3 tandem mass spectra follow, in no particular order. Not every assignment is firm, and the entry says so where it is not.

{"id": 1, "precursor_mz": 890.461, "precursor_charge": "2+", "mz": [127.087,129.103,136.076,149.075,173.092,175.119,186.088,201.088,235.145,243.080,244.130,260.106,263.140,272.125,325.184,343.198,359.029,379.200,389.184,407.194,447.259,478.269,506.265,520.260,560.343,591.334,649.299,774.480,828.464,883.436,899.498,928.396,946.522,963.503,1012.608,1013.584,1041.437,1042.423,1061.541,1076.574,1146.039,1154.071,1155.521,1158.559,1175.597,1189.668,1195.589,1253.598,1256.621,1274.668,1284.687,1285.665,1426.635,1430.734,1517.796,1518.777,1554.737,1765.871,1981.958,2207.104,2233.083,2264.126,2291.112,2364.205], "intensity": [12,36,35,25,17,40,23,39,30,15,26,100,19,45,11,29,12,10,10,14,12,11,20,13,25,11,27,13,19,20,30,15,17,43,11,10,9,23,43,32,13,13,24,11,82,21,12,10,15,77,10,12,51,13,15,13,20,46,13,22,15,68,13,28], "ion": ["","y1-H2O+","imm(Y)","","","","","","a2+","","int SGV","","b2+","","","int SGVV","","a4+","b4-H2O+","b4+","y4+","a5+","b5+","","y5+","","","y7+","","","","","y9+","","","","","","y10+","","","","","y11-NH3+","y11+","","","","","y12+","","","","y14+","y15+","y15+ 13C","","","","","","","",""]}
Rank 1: VYSGVVNS(fo)GDTILNSVK (prob. 90%)
Modifications: formylation on S8
Observed mass: 1778.907 Da
Stretches of unproven order: V1-Y2, G9-D10, T11-I12, N14-K17

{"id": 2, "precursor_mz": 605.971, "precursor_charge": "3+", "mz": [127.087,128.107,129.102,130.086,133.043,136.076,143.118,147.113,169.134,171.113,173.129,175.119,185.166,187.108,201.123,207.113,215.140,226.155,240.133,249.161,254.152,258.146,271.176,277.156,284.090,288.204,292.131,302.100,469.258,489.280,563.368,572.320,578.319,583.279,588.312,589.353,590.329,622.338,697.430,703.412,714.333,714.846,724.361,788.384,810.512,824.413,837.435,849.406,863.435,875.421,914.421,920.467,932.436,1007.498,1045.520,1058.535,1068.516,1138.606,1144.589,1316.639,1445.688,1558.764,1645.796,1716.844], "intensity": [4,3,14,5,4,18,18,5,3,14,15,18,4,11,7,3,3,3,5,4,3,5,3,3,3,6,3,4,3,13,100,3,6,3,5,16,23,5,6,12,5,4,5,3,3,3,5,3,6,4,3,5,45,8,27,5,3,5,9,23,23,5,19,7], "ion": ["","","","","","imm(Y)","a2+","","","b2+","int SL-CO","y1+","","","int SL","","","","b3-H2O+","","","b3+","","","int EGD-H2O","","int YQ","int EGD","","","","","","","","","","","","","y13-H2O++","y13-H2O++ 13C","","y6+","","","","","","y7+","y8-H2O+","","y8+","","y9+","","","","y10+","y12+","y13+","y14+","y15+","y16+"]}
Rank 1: VASLEGDVLGSYQH(cam)GAR (prob. 70%); or something unlisted (prob. 30%)
Observed mass: 1814.891 Da

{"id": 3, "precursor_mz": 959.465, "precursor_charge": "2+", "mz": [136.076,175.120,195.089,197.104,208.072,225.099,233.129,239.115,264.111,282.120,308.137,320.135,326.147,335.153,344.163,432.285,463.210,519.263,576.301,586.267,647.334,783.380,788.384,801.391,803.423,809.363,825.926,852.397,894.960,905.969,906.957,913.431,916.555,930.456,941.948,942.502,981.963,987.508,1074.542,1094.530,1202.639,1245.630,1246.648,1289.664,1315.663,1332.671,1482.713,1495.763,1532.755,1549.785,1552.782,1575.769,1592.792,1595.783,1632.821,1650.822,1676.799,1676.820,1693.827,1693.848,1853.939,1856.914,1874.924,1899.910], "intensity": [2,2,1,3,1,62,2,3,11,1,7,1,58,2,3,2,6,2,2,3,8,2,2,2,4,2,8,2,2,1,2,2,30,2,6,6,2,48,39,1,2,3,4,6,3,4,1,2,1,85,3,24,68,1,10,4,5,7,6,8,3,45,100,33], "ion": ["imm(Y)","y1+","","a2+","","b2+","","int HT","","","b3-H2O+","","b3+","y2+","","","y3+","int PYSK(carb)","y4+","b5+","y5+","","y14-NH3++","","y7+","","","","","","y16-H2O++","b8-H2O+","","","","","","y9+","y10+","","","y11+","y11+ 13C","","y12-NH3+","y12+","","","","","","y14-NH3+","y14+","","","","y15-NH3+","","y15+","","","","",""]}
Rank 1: SHTPYSK(carb)SPSGVALQC(cam)R (prob. 90%)
Modifications: carbamylation on K7 and carbamidomethylation on C16
Observed mass: 1916.915 Da
Stretches of unproven order: S1-H2, P4-Y5, P9-S10, G11-V12

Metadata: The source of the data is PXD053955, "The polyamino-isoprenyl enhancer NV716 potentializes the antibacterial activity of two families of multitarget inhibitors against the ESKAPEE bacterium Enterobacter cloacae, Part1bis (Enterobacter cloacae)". Derived from Enterobacter cloacae. The peptides result from digestion with trypsin. The instrument in this experiment was Q Exactive Plus. The software merged each recognised isotope cluster into one peak at charge 1.